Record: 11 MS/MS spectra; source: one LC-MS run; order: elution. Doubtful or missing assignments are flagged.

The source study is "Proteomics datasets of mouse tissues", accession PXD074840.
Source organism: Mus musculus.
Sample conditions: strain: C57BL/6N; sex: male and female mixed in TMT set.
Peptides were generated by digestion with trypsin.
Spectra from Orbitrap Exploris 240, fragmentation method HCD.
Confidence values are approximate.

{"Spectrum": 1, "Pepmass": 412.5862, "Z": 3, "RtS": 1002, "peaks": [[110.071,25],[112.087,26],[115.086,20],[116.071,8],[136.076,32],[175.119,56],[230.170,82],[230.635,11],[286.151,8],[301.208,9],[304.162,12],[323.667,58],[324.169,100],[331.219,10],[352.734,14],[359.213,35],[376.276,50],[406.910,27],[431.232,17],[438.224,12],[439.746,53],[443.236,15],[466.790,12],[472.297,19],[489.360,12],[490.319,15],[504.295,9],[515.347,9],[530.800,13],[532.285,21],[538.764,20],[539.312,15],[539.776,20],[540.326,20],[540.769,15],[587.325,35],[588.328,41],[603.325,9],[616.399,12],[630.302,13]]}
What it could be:
- RFVEATRK[TMT6plex] (prob. 0.99)
Theoretical neutral mass: 1234.7349 Da | Error: +1.5 ppm | Share of listed intensity explained: 29% | Protein's organism: Mus musculus | Precursor neutral mass: 1234.737 Da | Stretches of unproven order: V3-E4, T6-R7
Matched peaks: 230.170 intact tag, 376.276 y1, 406.910 precursor-NH3 3+, 112.087 imm(R-NH3), 532.285 b4, 540.326 y7 2+, 352.734 y4 2+, 466.790 y6 2+, 616.399 y3-NH3, 603.325 b5, 504.295 a4, 515.347 y2-NH3

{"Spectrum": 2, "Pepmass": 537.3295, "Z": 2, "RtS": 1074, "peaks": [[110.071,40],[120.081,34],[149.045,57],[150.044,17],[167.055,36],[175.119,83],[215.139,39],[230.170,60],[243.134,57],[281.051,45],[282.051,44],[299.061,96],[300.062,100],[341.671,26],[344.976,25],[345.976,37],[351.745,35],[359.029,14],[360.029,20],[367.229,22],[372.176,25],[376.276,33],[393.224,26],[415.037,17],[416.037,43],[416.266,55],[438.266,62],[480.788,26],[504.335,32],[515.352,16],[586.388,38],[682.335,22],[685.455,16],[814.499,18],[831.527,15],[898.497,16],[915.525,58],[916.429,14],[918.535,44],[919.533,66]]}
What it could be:
- LEEVAK[TMT6plex]R (prob. 0.90)
Theoretical neutral mass: 1072.6443 Da | Error: +0.1 ppm | Share of listed intensity explained: 32% | Protein's organism: Mus musculus | Precursor neutral mass: 1072.644 Da | Stretches of unproven order: V4-K6
Matched peaks: 175.119 y1, 230.170 intact tag, 243.134 b2, 416.266 y5 2+, 215.139 a2, 586.388 y3-NH3, 351.745 y4 2+, 480.788 y6 2+, 372.176 b3, 814.499 y5-NH3, 515.352 y2-NH3, 685.455 y4-NH3, 831.527 y5

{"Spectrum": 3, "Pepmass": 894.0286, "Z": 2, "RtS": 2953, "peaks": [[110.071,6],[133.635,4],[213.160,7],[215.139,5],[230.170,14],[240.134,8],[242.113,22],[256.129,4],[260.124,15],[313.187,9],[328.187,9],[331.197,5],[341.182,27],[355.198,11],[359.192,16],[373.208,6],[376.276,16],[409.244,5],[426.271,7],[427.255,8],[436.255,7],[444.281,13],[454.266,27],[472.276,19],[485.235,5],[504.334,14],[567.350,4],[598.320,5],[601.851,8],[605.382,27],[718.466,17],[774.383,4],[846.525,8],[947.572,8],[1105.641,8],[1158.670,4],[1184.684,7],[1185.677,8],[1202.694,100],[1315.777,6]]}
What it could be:
- TGTVLIPGTTQLTQK[TMT6plex] (prob. 0.99)
Theoretical neutral mass: 1786.0403 Da | Error: +1.3 ppm | Share of listed intensity explained: 83% | Protein's organism: Mus musculus | Precursor neutral mass: 1786.043 Da | Stretches of unproven order: T1-T3, G8-T9
Matched peaks: 1202.694 y9, 605.382 y3, 454.266 b5-H2O, 341.182 b4-H2O, 242.113 b3-H2O, 472.276 b5, 718.466 y4, 376.276 y1, 359.192 b4, 260.124 b3, 230.170 intact tag, 504.334 y2, 444.281 a5, 601.851 y9 2+, 947.572 y6, 1185.677 y9-NH3, 846.525 y5, 1105.641 y8, 213.160 internal VL, 1184.684 y9-H2O, 1315.777 y10, 331.197 a4, 485.235 internal PGTTQ, 215.139 internal LT, 598.320 internal PGTTQL, 567.350 b6-H2O, 256.129 internal PGT

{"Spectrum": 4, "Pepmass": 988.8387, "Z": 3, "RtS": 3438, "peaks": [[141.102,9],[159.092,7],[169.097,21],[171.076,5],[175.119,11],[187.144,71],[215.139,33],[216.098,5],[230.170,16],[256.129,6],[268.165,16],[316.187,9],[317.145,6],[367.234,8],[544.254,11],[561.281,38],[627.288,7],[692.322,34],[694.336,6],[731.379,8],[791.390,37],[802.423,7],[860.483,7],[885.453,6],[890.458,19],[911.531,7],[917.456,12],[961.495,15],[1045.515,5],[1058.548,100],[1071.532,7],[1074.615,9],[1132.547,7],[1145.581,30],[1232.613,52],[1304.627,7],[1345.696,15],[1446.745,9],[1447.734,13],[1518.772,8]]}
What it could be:
- TITSQWK[TMT6plex]EEDATLSSPAVVMPTMGR (prob. 0.99)
Theoretical neutral mass: 2963.4935 Da | Error: +0.2 ppm | Share of listed intensity explained: 90% | Protein's organism: Mus musculus | Precursor neutral mass: 2963.494 Da | Stretches of unproven order: T1-I2, S4-K7, E8-D10, P21-G24
Matched peaks: 1058.548 y10, 187.144 a2, 1232.613 y12, 561.281 y5, 791.390 y7, 692.322 y6, 215.139 b2, 1145.581 y11, 169.097 internal PA, 890.458 y8, 268.165 internal PAV, 230.170 intact tag, 961.495 y9, 1345.696 y13, 1447.734 b10, 917.456 y23 3+, 175.119 y1, 544.254 y5-NH3, 316.187 b3, 1074.615 b7, 1446.745 y14, 141.102 internal PA-CO, 731.379 internal K[TMT6plex]EED, 1518.772 b11, 367.234 internal PAVV, 159.092 imm(W), 256.129 internal SPA, 317.145 internal TSQ, 216.098 internal SQ

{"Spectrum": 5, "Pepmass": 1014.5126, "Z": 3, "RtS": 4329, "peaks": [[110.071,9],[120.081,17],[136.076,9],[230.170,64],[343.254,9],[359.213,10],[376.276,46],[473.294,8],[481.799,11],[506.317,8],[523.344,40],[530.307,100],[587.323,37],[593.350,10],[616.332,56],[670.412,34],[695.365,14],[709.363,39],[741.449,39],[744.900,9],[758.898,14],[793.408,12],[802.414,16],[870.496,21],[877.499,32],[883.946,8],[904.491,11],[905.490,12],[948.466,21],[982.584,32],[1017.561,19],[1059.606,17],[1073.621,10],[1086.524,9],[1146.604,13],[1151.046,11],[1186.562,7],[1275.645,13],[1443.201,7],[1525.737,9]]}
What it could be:
- [TMT6plex]-ELDK[TMT6plex]N[Deamidated]GDGEVSYEEFEAFFK[TMT6plex] (prob. 0.99)
Theoretical neutral mass: 3040.5162 Da | Error: -0.1 ppm | Share of listed intensity explained: 81% | Protein's organism: Mus musculus | Precursor neutral mass: 3040.516 Da | Stretches of unproven order: L2-D3, K4-N5, G6-D7, G8-E9
Matched peaks: 530.307 b5 2+, 230.170 intact tag, 616.332 b7 2+, 376.276 y1, 523.344 y2, 741.449 y4, 709.363 b9 2+, 587.323 b3, 670.412 y3, 870.496 y5, 948.466 b13 2+, 1017.561 y6, 120.081 imm(F), 1059.606 b5, 802.414 b11 2+, 758.898 b10 2+, 1146.604 y7, 1275.645 y8, 793.408 b11-H2O 2+, 1151.046 b16 2+, 359.213 b1, 136.076 imm(Y), 1086.524 b15 2+, 1525.737 y10, 473.294 internal DK[TMT6plex], 506.317 y2-NH3, 883.946 b12 2+, 1186.562 b17 2+

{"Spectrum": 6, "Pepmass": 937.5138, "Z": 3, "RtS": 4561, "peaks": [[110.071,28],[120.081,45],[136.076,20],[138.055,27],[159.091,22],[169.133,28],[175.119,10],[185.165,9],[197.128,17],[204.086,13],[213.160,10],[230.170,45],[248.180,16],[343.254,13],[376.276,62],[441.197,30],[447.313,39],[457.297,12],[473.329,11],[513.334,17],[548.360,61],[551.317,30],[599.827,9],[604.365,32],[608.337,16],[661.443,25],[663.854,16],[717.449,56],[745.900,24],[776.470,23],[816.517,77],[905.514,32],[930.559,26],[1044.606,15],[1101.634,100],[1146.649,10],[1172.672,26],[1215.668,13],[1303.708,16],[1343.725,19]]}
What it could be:
- [TMT6plex]-INFLVNNGGGQFM[Oxidation]APVEDITAK[TMT6plex] selected as M+1 (prob. 0.90)
Theoretical neutral mass: 2808.4886 Da | Share of listed intensity explained: 77% | Protein's organism: Mus musculus | Precursor neutral mass: 2809.520 Da (M+1 peak) | Stretches of unproven order: F12-M13, P15-V16
Matched peaks: 1101.634 b8, 816.517 b5, 376.276 y1, 548.360 y3, 717.449 b4, 120.081 imm(F), 230.170 intact tag, 447.313 y2, 604.365 b3, 905.514 y6, 551.317 y8 2+, 441.197 internal PVED, 169.133 internal PV-CO, 1172.672 y9, 930.559 b6, 661.443 y4, 776.470 y5, 1343.725 b11, 197.128 internal PV, 1044.606 b7, 1215.668 b10, 343.254 b1, 457.297 b2, 213.160 internal LV, 185.165 internal LV-CO

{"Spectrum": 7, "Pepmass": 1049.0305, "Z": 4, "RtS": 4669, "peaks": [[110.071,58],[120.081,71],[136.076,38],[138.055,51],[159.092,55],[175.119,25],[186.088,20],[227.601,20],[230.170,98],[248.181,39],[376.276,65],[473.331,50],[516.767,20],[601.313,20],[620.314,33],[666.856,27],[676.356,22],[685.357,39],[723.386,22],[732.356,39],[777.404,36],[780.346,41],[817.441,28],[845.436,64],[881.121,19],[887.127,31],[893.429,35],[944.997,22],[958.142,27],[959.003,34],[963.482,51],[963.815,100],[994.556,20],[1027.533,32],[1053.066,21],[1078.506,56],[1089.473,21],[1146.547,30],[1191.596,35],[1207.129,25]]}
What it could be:
- [TMT6plex]-DGQAMLWDLNEGK[TMT6plex]HLYTLDGGDIINALC[Carbamidomethyl]FSPNR selected as M+1 (prob. 0.90)
Theoretical neutral mass: 4191.0923 Da | Share of listed intensity explained: 71% | Protein's organism: Mus musculus | Precursor neutral mass: 4192.093 Da (M+1 peak) | Stretches of unproven order: D1-A4, W7-D8, L9-K13, L15-Y16, T17-D19, G20-D22, N25-A26, F29-N32
Matched peaks: 963.815 b22 3+ isotope, 230.170 intact tag, 120.081 imm(F), 845.436 b6, 110.071 imm(H), 1078.506 y9, 159.092 imm(W), 963.482 b22 3+, 780.346 y6, 685.357 b14 3+, 732.356 b5, 136.076 imm(Y), 777.404 b16 3+, 893.429 y7, 1191.596 y10, 959.003 b13 2+, 620.314 y5, 1027.533 b14 2+, 887.127 b19 3+, 1146.547 b8, 817.441 a6, 175.119 y1, 1207.129 b17-H2O 2+, 601.313 b4, 186.088 internal GQ

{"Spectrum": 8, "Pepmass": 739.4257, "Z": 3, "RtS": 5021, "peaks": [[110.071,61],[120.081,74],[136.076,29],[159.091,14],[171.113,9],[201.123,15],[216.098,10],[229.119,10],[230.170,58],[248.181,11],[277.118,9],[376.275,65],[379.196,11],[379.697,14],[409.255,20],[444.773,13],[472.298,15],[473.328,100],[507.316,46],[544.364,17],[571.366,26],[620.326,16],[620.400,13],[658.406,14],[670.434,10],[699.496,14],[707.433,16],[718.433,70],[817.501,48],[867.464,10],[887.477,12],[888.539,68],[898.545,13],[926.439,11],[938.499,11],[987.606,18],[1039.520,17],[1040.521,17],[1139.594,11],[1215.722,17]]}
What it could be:
- [TMT6plex]-LEVFVAVLDINDNAPK[TMT6plex] selected as M+1 (prob. 0.75)
- [TMT6plex]-LEVFVAVLDIN[Deamidated]DNAPK[TMT6plex] (prob. 0.15)
Protein's organism: Mus musculus | Precursor neutral mass: 2215.255 Da (M+1 peak)
Matched peaks, assuming the first: 473.328 y2, 120.081 imm(F), 718.433 b4, 888.539 b6, 376.275 y1, 230.170 intact tag, 817.501 b5, 571.366 b3, 987.606 b7, 1215.722 b9, 544.364 y3, 201.123 internal EV-CO, 472.298 b2, 658.406 y4, 887.477 y6, 229.119 internal EV, 171.113 internal VA

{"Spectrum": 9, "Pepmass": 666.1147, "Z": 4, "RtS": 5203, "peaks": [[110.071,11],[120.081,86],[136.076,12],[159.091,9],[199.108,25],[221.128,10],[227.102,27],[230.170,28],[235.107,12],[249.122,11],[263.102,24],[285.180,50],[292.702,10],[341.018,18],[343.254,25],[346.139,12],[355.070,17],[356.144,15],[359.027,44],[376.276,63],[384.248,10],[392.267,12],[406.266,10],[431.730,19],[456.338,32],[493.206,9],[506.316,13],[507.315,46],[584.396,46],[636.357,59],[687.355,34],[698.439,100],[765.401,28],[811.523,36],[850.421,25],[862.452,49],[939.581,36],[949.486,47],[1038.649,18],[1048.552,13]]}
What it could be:
- [TMT6plex]-ILQNIQVFDFTFSP[Oxidation]EEMK[TMT6plex] selected as M+1 (prob. 0.85)
Theoretical neutral mass: 2659.3973 Da | Share of listed intensity explained: 58% | Protein's organism: Mus musculus | Precursor neutral mass: 2660.430 Da (M+1 peak) | Stretches of unproven order: F8-P14
Matched peaks: 698.439 b4, 120.081 imm(F), 376.276 y1, 636.357 y3, 584.396 b3, 507.315 y2, 811.523 b5, 939.581 b6, 456.338 b2, 765.401 y4, 230.170 intact tag, 343.254 b1, 263.102 internal FD, 1038.649 b7, 235.107 internal FS, 249.122 internal FT, 221.128 internal FT-CO

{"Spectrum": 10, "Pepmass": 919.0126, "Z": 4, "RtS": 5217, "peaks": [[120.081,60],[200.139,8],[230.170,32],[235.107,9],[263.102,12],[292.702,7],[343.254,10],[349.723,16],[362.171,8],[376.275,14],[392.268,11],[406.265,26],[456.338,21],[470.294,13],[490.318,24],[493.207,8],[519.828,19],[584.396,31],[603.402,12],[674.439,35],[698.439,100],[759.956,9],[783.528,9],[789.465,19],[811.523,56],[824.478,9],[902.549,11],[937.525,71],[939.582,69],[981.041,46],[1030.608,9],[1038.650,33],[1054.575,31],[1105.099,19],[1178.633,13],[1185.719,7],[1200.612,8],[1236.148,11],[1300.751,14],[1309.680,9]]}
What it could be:
- [TMT6plex]-ILQNIQVFDFTFSP[Oxidation]EEMK[TMT6plex]QLDALNK[TMT6plex] selected as M+1 (prob. 0.45)
- [TMT6plex]-ILQNIQVFDFTFSPEEM[Oxidation]K[TMT6plex]QLDALNK[TMT6plex] selected as M+1 (prob. 0.40)
Protein's organism: Mus musculus | Precursor neutral mass: 3672.021 Da (M+1 peak)
Matched peaks, assuming the first: 698.439 b4, 939.582 b6, 120.081 imm(F), 811.523 b5, 674.439 y4, 1038.650 b7, 230.170 intact tag, 584.396 b3, 490.318 y2, 456.338 b2, 789.465 y5, 1300.751 b9, 376.275 y1, 263.102 internal FD, 603.402 y3, 902.549 y6, 343.254 b1, 824.478 y10 2+, 759.956 y9 2+, 783.528 a5, 235.107 internal FS, 1030.608 y7, 362.171 internal VFD, 1185.719 b8

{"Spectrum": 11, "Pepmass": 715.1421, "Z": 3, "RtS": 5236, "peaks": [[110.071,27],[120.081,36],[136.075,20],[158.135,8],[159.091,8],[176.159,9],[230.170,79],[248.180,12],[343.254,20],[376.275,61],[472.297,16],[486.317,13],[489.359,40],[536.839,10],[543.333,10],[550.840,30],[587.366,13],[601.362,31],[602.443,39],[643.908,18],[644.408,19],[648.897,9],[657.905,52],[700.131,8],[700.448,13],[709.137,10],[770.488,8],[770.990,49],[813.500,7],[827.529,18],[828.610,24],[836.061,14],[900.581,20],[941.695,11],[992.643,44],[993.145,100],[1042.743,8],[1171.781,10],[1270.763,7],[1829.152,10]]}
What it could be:
- [TMT6plex]-IEAAK[TMT6plex]ETLLLLLK[TMT6plex] selected as M+1 (prob. 0.99)
Theoretical neutral mass: 2141.4008 Da | Share of listed intensity explained: 60% | Protein's organism: Mus musculus | Precursor neutral mass: 2142.404 Da (M+1 peak) | Stretches of unproven order: A4-K5
Matched peaks: 230.170 intact tag, 376.275 y1, 657.905 b8 2+, 770.990 b10 2+, 489.359 y2, 602.443 y3, 601.362 b7 2+, 550.840 b6 2+, 828.610 y5, 900.581 y12 2+, 343.254 b1, 827.529 b11 2+, 472.297 b2, 836.061 y11 2+, 486.317 b5 2+, 941.695 y6, 1171.781 y8, 709.137 precursor-NH3 3+, 543.333 b3, 648.897 b8-H2O 2+, 1042.743 y7